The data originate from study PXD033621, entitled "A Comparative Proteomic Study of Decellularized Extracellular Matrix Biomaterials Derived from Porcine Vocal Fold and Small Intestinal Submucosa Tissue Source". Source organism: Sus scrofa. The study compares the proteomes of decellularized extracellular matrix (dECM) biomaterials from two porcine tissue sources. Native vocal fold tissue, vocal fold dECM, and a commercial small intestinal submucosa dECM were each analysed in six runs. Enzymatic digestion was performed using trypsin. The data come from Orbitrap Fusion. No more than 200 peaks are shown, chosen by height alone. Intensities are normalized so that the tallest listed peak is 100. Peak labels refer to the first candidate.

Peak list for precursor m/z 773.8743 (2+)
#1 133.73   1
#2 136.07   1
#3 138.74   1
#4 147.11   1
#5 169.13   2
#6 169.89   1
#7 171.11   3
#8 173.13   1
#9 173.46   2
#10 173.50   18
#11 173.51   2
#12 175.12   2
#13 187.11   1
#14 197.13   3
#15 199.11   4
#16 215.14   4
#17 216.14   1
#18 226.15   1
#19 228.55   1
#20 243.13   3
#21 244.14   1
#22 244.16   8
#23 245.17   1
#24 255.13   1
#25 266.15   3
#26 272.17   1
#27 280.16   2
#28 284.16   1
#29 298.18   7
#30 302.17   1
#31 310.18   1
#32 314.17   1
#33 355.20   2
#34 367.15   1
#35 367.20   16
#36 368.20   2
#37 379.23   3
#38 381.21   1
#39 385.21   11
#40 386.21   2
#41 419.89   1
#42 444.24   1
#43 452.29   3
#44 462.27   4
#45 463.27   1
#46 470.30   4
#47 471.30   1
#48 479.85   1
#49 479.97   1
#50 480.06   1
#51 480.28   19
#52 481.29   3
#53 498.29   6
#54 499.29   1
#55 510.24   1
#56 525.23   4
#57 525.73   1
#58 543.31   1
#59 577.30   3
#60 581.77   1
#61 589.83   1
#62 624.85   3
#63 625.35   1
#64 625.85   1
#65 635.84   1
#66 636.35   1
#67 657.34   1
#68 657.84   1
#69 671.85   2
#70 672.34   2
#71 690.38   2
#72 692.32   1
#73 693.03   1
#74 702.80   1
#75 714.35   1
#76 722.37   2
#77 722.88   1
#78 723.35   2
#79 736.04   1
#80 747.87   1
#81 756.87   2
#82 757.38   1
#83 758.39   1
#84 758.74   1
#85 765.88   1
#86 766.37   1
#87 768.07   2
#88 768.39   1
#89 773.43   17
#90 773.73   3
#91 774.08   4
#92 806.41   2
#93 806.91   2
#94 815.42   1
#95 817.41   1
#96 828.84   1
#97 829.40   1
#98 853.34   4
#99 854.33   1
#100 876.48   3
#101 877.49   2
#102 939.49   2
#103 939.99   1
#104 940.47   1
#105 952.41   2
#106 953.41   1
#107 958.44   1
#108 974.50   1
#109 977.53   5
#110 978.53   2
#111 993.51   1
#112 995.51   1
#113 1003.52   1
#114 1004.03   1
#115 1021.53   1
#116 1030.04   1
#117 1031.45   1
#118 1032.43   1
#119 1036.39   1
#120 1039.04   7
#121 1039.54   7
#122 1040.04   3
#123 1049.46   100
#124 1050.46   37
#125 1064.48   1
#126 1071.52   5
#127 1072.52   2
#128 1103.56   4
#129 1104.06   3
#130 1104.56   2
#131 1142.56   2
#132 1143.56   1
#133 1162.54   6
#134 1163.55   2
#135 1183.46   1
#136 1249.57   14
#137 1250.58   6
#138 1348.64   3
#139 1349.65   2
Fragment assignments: 175.12 [y1 +R]; 462.27 [y4 +STV]; 577.30 [y5 +D]; 692.32 [y6 +D]; 853.34 [y7 +C(+58.01)]; 952.41 [y8 +V]; 1049.46 [y9 +P]; 525.23 [y9²⁺]; 1162.54 [y10 +I]; 581.77 [y10²⁺]; 1249.57 [y11 +S]; 1348.64 [y12 +V]; 723.35 [y13²⁺ +P]; 199.11 [b2 +TP]; 298.18 [b3 +V]; 385.21 [b4 +S]; 498.29 [b5 +I]; 1031.45 [y9-H2O]; 1032.43 [y9-NH3]; 714.35 [y13-H2O²⁺]; 280.16 [b3-H2O]; 367.20 [b4-H2O]; 480.28 [b5-H2O]; 171.11 [a2]; 470.30 [a5]; 169.13 [int. PV-CO]; 187.11 [int. VS]; 197.13 [int. PV]; 266.15 [int. PVS-H2O]; 284.16 [int. PVS]; 368.20 [b4-H2O M+1]; 386.21 [b4 M+1]; 463.27 [y4 M+1]; 471.30 [a5 M+1]; 481.29 [b5-H2O M+1]; 499.29 [b5 M+1]; 525.73 [y9²⁺ M+1]; 953.41 [y8 M+1]; 1050.46 [y9 M+1]; 1163.55 [y10 M+1]; 1250.58 [y11 M+1]
Call: TPVSIPVC(+58.01)DDSTVR
ID confidence: 0.99
Could also be: none close
Elemental formula: C64H107N17O25S
Calculated mass: 1545.7345 Da
Mass error: -0.3 ppm
Explained intensity: 60%
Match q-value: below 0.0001
Order not fixed by the main ion series: S11-V13